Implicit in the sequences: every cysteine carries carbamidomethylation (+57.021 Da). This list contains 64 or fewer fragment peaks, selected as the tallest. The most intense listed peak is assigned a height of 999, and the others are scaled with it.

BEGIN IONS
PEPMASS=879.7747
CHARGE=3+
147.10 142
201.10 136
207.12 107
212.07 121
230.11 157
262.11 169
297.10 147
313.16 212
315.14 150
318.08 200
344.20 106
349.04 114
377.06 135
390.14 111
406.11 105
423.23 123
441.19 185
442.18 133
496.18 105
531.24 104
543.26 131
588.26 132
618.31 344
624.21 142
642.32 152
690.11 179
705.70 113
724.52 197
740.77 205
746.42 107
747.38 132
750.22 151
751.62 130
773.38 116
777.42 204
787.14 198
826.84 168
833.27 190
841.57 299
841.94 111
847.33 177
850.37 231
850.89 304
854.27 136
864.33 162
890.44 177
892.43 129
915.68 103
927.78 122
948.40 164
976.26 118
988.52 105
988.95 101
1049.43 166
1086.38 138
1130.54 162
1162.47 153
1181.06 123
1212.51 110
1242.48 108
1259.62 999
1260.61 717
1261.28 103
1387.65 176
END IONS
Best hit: GGVTSFLEM(ox)PNTKPLTTTQGALDDK
Estimated probability: 0.99
Mods: oxidation on M9; Monoisotopic mass: 2636.3003 Da; Mass error: +0.7 ppm; Bonds covered: 14 of 24; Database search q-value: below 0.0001; Neutral mass: 2636.302 Da; Order not fixed by the main ion series: G1-V3, S5-L7, E8-M9, P10-T12, T18-Q19, G20-L22
Identified fragments: 1259.62 -> y12, 1260.61 -> y12 iso1, 618.31 -> y6, 850.89 -> y16(2+), 690.11 -> b13(2+), 847.33 -> y8, 1387.65 -> y13, 262.11 -> y2, 1049.43 -> y10, 948.40 -> y9, 1162.47 -> y11, 315.14 -> b4, 297.10 -> b4-H2O, 147.10 -> y1, 377.06 -> y3, 543.26 -> y5-H2O, 773.38 -> b8-H2O, 1212.51 -> y22(2+), 988.52 -> y18(2+), 531.24 -> b6-H2O

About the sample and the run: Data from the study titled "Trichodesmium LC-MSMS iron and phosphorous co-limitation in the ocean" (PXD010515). The material is from Trichodesmium erythraeum IMS101. Digested with trypsin. Note that the instrument was Orbitrap Fusion. Fragment masses are of low resolution, good to about 0.5 m/z.